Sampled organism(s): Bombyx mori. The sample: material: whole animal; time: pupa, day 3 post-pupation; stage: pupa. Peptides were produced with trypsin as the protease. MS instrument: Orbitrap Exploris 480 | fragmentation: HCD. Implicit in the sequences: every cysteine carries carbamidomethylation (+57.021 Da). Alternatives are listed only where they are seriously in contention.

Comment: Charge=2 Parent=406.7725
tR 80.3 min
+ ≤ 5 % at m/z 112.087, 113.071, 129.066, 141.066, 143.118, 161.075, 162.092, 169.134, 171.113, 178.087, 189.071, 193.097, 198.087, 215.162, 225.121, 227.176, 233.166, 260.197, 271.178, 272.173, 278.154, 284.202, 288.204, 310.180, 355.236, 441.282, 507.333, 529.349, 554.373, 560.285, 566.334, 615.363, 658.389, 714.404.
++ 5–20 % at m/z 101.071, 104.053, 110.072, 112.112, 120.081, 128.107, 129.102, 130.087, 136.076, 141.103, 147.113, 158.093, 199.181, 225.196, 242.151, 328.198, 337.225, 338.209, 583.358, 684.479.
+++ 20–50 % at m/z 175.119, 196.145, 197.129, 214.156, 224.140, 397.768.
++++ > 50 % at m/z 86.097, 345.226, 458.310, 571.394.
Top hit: QLLLGLR
Confidence: confident
Modified residues: none | Elemental formula: C37H69N11O9 | Precursor mass error: +3.0 ppm | Bonds covered: 6 of 6 | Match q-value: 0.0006 | Residues the ladder does not order: none
Fragment annotation:
* 86.097 = imm. L/I
* 101.071 = a1
* 112.087 = imm. R-NH3
* 143.118 = int(LG-CO)
* 158.093 = y1-NH3
* 171.113 = int(LG)
* 175.119 = y1
* 199.181 = int(LL-CO)
* 214.156 = a2
* 215.162 = a2 isotope
* 224.140 = b2-H2O
* 225.121 = b2-NH3
* 227.176 = int(LL)
* 242.151 = b2
* 271.178 = y2-NH3
* 288.204 = y2
* 328.198 = y3-NH3
* 337.225 = b3-H2O
* 338.209 = b3-NH3
* 345.226 = y3
* 355.236 = b3
* 397.768 = precursor-H2O++
* 441.282 = y4-NH3
* 458.310 = y4
* 507.333 = b5-H2O
* 554.373 = y5-NH3
* 571.394 = y5
* 684.479 = y6